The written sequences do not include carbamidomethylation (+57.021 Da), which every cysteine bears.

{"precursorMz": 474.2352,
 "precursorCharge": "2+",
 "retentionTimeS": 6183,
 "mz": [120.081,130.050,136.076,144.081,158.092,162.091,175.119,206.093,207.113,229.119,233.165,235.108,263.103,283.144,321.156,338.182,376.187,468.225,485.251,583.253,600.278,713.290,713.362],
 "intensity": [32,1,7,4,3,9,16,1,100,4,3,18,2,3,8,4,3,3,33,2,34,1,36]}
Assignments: 175.119 (y1); 338.182 (y2); 485.251 (y3); 600.278 (y4); 713.362 (y5); 235.108 (b2); 158.092 (y1-NH3); 321.156 (y2-NH3); 468.225 (y3-NH3); 583.253 (y4-NH3); 207.113 (a2); 229.119 (internal ID); 263.103 (internal DF); 376.187 (internal FID); 120.081 (immonium F); 136.076 (immonium Y)
What it could be:
1. SFIDFYR, 99%
Mods: none | Mass error: +1.0 ppm | Matched intensity: 93% | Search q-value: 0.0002 | Precursor neutral mass: 946.456 Da | Specificity: one end was not made by the enzyme | Order taken from the database: S1-F2

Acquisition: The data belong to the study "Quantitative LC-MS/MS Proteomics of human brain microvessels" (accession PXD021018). The sample was taken from Homo sapiens. Recorded for this sample: material: brain microvessels; extract: tryptic peptides (FASP). Enzyme: trypsin. Setup: Q Exactive HF, HCD.